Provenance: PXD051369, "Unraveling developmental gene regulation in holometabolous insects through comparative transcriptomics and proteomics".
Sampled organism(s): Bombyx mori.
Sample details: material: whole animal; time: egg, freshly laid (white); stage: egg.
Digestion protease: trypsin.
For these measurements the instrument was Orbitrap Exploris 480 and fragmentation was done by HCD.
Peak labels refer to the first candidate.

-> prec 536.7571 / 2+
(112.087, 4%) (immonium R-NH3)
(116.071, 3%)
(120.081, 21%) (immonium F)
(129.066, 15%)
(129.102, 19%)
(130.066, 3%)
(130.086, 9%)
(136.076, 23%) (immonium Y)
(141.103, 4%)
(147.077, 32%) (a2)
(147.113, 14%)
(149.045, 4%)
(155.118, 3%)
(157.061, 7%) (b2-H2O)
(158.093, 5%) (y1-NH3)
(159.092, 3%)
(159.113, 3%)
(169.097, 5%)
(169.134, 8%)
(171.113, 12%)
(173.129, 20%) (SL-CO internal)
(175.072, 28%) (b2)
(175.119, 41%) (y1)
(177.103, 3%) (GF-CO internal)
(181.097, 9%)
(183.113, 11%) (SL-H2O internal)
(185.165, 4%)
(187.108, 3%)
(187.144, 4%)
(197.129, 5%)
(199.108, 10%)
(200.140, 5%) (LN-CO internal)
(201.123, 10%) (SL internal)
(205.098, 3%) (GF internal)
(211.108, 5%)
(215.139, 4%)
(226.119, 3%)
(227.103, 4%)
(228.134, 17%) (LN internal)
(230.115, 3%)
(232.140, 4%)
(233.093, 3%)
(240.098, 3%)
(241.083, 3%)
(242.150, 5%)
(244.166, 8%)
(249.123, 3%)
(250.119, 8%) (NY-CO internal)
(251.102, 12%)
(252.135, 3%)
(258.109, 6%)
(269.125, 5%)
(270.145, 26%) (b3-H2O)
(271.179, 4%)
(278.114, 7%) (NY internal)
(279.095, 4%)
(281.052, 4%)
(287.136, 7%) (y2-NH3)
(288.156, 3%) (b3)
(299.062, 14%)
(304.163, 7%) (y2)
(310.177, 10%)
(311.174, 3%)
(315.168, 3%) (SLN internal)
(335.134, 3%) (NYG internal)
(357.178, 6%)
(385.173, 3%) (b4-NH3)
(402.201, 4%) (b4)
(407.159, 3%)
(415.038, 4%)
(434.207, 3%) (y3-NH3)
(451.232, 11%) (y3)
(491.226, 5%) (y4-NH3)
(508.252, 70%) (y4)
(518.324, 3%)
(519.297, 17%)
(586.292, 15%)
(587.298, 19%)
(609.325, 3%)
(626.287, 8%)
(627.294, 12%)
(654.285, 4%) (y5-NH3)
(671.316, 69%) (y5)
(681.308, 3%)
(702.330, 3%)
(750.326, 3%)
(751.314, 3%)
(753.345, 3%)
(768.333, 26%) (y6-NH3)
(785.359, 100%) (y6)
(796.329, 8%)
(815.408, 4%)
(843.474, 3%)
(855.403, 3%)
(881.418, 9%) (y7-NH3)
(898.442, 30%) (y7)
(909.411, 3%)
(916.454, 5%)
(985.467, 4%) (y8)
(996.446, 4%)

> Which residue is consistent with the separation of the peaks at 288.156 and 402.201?
The gap is 114.045, which matches asparagine (N), residue mass 114.043.

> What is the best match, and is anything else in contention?
#1 SSLNYGFER (99%)

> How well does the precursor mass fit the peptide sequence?
From the calculated m/z, 536.7565, an error of +1.0 ppm follows.